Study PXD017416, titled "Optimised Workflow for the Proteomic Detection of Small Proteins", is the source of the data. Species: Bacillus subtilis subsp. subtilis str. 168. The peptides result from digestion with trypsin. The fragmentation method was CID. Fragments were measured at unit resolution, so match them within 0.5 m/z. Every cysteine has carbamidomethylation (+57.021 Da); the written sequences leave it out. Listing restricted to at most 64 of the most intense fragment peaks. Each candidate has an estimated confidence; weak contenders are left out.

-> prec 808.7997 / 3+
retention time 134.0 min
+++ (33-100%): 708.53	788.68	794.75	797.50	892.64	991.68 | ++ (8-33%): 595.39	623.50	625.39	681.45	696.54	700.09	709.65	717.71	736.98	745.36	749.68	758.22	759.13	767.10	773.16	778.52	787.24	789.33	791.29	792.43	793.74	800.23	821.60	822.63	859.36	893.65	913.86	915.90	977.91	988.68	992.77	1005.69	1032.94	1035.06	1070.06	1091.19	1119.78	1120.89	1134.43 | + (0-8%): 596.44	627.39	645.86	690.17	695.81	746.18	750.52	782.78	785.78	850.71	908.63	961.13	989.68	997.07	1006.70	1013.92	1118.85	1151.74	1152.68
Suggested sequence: QDLNKPLPVEK[Carbamyl]QVAILYALTK - 90%
PTMs: carbamylation on K11 | Calculated mass: 2423.3788 Da | Matched intensity: 41% | Cleavages seen: 13 of 20 | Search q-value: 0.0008 | Order not shown by the fragments: Q1-D2, L3-N4, L7-V9, E10-K11, L19-K21
Fragment matches:
mz,ion
595.39,y5
596.44,y5 iso1
696.54,b6
708.53,y6
709.65,y6 iso1
717.71,b12++
767.10,b13++
821.60,y7
822.63,y7 iso1
892.64,y8
893.65,y8 iso1
913.86,y16++
915.90,b16++
977.91,y17++
991.68,y9
992.77,y9 iso1
997.07,b17++
1005.69,b9
1006.70,b9 iso1
1032.94,b18++
1091.19,y19++
1119.78,y10
1120.89,y10 iso1